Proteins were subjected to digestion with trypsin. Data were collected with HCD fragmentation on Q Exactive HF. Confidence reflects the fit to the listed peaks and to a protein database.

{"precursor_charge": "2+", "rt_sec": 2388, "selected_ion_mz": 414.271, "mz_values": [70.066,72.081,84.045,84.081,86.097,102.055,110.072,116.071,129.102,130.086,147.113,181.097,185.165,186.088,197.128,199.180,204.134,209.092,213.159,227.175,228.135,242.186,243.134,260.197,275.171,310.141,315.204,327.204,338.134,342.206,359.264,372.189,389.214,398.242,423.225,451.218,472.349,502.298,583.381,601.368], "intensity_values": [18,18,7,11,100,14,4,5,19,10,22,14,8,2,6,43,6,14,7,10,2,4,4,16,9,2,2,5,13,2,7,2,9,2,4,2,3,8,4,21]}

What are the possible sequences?
LIVLNAGK 99%

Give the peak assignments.
m/z 72.081: immonium V
m/z 84.081: immonium K-17
m/z 86.097: immonium L/I
m/z 129.102: y1-18
m/z 130.086: y1-17
m/z 147.113: y1
m/z 185.165: internal IV-28
m/z 186.088: internal NA
m/z 199.180: a2
m/z 204.134: y2
m/z 213.159: internal IV
m/z 227.175: b2
m/z 228.135: internal LN
m/z 275.171: y3
m/z 327.204: internal VLN
m/z 372.189: y4-17
m/z 389.214: y4
m/z 398.242: internal VLNA
m/z 502.298: y5
m/z 601.368: y6

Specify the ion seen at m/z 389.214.
mz=389.214; ion=y4; description=the last 4 residues (NAGK), charge 1+

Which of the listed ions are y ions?
y1, y2, y3, y4, y5 and y6.

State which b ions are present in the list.
b2.